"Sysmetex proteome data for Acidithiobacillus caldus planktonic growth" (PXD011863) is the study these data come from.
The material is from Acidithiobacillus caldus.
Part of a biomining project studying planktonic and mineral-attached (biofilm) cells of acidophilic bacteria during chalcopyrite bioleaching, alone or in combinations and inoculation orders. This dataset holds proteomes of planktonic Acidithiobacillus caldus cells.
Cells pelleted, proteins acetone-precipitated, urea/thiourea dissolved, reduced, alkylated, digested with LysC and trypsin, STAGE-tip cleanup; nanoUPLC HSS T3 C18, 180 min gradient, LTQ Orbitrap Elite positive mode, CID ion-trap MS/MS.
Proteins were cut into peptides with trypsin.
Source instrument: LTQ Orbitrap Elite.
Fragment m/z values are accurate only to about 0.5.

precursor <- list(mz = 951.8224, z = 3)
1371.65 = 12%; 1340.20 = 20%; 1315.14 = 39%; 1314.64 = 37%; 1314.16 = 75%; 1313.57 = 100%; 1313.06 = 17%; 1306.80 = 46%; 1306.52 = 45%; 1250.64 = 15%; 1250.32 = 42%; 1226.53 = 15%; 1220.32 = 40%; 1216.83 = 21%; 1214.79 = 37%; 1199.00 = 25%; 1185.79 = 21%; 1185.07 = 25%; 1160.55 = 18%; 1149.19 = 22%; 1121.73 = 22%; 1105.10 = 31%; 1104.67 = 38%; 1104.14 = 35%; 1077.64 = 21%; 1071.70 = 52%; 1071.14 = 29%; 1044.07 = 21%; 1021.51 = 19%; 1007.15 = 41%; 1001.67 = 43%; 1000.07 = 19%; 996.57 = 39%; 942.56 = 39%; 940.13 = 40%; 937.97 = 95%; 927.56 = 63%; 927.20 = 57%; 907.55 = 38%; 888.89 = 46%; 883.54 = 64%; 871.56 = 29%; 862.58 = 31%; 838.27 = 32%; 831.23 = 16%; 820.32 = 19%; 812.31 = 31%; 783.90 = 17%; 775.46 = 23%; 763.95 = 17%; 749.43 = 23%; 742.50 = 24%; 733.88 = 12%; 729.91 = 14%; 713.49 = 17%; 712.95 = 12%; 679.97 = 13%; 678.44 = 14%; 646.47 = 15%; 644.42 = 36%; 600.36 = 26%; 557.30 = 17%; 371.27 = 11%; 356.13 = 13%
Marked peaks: 646.47 y5, 775.46 y6, 1001.67 y8, 1214.79 y10, 742.50 y12++, 942.56 y16++, 1007.15 y17++, 1071.14 y18++, 1185.07 y20++, 1306.52 y22++, 356.13 b3, 600.36 b5, 713.49 b6, 763.95 b13++, 820.32 b14++, 927.20 b16++, 1104.67 b19++, 1216.83 b21-H2O++
Candidate: (carb)-AQLEDLQEAAEERINVLLEEIQEK (moderate)